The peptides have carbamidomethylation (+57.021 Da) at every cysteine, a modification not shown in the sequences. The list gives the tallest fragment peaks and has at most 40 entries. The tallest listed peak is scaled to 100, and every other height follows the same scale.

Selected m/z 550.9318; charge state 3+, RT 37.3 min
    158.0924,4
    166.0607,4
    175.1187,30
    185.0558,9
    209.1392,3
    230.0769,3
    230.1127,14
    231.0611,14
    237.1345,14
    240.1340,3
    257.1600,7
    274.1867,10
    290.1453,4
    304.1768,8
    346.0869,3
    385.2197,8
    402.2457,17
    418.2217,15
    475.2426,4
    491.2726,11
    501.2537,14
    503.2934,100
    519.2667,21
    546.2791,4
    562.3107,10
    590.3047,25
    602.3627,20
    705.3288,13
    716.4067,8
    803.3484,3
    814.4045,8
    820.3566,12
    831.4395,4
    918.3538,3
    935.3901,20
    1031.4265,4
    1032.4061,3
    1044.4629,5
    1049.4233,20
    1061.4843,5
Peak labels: y(1)-NH3 at 158.0924, y(1) at 175.1187, int(DN) at 230.0769, int(TQ) at 230.1127, int(N[Deamidated]D) at 231.0611, y(2)-NH3 at 257.1600, y(2) at 274.1867, b(2) at 304.1768, int(N[Deamidated]DD) at 346.0869, y(3)-NH3 at 385.2197, y(3) at 402.2457, b(3) at 418.2217, a(4) at 491.2726, b(4)-H2O at 501.2537, y(4) at 503.2934, b(4) at 519.2667, a(5) at 562.3107, b(5) at 590.3047, y(5) at 602.3627, b(6) at 705.3288, y(6) at 716.4067, y(7)-NH3 at 814.4045, b(7) at 820.3566, y(7) at 831.4395, b(8)-NH3 at 918.3538, b(8) at 935.3901, b(9)-H2O at 1031.4265, b(9)-NH3 at 1032.4061, y(9)-NH3 at 1044.4629, b(9) at 1049.4233, y(9) at 1061.4843
Top hit: RFNTAN[Deamidated]DDNVTQVR (almost certain, 99%)
Modifications: deamidation on N6
Molecular formula: C67H107N23O26
Monoisotopic mass: 1649.7758 Da
Mass error: -1.3 ppm
Share of listed intensity explained: 90%
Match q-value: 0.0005
Neutral mass: 1649.774 Da
Stretches of unproven order: R1-F2

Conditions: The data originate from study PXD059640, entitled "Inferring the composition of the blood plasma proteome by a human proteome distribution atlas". Sampled organism(s): Homo sapiens. Enzyme: trypsin. Precursors were fragmented using HCD; instrument: Q Exactive.